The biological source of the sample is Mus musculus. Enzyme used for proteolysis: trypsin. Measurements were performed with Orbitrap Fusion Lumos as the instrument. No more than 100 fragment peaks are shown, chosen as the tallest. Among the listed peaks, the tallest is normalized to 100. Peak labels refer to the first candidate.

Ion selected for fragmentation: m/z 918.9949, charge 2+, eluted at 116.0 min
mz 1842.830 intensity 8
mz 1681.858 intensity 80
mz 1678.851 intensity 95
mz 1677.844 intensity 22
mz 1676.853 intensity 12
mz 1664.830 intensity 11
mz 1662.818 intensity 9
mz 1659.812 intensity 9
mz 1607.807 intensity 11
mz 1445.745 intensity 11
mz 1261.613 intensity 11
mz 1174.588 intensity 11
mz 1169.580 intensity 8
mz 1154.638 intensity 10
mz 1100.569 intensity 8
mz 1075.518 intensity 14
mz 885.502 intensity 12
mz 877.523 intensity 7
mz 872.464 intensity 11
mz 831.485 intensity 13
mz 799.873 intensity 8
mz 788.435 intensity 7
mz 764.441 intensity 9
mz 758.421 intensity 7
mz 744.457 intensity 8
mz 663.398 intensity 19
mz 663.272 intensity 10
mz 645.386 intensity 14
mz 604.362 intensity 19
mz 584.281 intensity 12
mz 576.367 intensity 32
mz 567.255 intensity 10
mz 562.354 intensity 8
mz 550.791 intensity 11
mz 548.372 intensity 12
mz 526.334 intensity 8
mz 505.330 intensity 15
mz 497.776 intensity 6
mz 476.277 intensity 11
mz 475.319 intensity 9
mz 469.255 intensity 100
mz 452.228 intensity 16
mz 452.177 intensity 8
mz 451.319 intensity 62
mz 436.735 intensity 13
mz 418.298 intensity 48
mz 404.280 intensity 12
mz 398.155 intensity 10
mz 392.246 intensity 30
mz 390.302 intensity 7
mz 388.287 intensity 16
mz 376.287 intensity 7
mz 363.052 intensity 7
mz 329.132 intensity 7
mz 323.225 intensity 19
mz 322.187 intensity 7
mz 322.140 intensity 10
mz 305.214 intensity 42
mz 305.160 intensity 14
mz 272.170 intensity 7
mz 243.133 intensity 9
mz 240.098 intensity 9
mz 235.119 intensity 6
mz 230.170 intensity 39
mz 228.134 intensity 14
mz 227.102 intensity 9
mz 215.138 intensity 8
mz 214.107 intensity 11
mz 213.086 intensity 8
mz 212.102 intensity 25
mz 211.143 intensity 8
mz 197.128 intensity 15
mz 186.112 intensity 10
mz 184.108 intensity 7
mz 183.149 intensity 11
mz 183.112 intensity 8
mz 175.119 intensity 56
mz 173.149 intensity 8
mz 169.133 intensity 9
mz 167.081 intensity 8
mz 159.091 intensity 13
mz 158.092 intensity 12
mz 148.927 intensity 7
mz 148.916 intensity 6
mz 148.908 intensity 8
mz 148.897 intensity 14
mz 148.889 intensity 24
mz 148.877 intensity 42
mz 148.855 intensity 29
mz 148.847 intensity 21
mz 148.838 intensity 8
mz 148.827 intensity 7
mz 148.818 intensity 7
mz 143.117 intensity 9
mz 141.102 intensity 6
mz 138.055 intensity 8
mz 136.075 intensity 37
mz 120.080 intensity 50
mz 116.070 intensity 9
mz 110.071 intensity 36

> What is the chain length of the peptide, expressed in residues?
Its length is 14 residues.

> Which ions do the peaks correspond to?
175.119 (y1) | 322.187 (y2) | 469.255 (y3) | 584.281 (y4) | 1075.518 (y9) | 1174.588 (y10) | 1261.613 (y11) | 1445.745 (y13) | 392.246 (b1) | 505.330 (b2) | 576.367 (b3) | 663.398 (b4) | 1154.638 (b9) | 158.092 (y1-NH3) | 305.160 (y2-NH3) | 452.228 (y3-NH3) | 567.255 (y4-NH3) | 645.386 (b4-H2O) | 744.457 (b5-H2O) | 831.485 (b6-H2O) | 548.372 (a3) | 322.140 (SYA internal) | 120.080 (imm(F)) | 136.075 (imm(Y)) | 305.214 (cleaved tag)

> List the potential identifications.
(tmtpro)-SLASVSYAAVDFFR (99%)

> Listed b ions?
b1, b2, b3, b4 and b9.